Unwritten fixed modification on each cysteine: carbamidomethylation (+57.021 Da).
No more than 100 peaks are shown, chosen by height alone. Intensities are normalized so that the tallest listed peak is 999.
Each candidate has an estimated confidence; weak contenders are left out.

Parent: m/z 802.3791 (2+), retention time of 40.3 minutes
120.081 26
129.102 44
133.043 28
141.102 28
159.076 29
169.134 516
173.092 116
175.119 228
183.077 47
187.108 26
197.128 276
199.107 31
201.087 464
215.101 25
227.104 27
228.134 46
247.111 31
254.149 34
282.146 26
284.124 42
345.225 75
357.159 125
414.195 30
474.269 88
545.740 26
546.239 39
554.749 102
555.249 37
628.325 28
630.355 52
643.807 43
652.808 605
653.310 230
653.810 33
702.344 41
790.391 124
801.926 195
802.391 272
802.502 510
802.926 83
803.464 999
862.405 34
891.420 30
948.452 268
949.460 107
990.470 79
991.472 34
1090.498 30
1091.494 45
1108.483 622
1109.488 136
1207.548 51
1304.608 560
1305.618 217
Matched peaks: 133.043 C(cam) immonium; 159.076 internal-GT; 169.134 internal-VP-CO; 173.092 a2; 175.119 y1; 183.077 b2-H2O; 197.128 internal-VP; 201.087 b2; 282.146 b3-H2O; 345.225 y3; 357.159 internal-PVC; 474.269 y4; 545.740 y10-H2O²⁺; 546.239 y10-NH3²⁺; 554.749 y10²⁺; 555.249 y10²⁺ isotope; 630.355 y6; 643.807 y12-H2O²⁺; 652.808 y12²⁺; 653.310 y12²⁺ isotope; 653.810 y12²⁺ 2nd isotope; 702.344 y13²⁺; 790.391 y7; 891.420 y8; 948.452 y9; 949.460 y9 isotope; 1090.498 y10-H2O; 1108.483 y10; 1109.488 y10 isotope; 1207.548 y11; 1304.608 y12; 1305.618 y12 isotope
Call: EAVPVCGTCGVEAVR
Chance of being right: 99%
PTMs: only the fixed ones
Molecular formula: C65H110N20O23S2
Mass error: -3.6 ppm
Explained intensity: 67%
Stretches of unproven order: E1-A2, G10-V11, A13-V14

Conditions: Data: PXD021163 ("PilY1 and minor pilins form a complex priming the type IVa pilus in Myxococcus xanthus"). The origin of the sample is Myxococcus xanthus DK 1622. Conditions of this sample: strain: DK1622 derivative. The sample was digested using trypsin. Instrument | Q Exactive.